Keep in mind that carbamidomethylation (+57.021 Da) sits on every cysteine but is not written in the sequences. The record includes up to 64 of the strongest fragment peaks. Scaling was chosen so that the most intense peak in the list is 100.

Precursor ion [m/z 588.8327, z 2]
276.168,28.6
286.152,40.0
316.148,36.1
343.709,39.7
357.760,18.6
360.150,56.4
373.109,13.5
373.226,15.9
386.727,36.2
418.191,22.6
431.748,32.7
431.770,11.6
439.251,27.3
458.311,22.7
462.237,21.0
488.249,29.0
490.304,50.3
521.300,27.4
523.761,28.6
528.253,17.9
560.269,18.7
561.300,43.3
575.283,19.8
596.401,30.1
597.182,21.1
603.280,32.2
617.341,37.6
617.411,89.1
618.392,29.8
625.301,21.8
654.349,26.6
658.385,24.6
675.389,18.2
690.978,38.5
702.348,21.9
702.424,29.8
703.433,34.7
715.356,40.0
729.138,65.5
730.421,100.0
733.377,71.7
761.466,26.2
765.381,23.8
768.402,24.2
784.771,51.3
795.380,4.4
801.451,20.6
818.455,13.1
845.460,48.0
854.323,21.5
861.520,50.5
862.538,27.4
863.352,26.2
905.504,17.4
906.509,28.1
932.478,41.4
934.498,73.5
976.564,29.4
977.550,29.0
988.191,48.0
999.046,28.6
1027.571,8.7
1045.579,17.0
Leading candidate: SLDPFKPFII - 98%
PTMs: none; Chemical formula: C59H89N11O14; Theoretical neutral mass: 1175.6590 Da; Precursor mass error: -7.0 ppm; Backbone bonds with an ion: 5 of 9; Protein's organism: Mus musculus; Termini: one end was not made by the enzyme; Residues the ladder does not order: S1-L2, P4-F5, K6-F8
Marked peaks: 617.411 [y5], 861.520 [y7], 976.564 [y8], 316.148 [b3], 560.269 [b5], 932.478 [b8], 1045.579 [b9], 768.402 [b7-NH3], 1027.571 [b9-H2O]

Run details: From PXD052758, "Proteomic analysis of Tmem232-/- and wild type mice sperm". The sample is from Mus musculus. The sample: material: sperm from caudal epididymis; time: 8 weeks old; multiplexed genotypes: Tmem232 knockout and wild type. Digestion protease: trypsin. For these measurements the instrument was timsTOF Pro. Note that fragments of known charge are reported as if singly charged.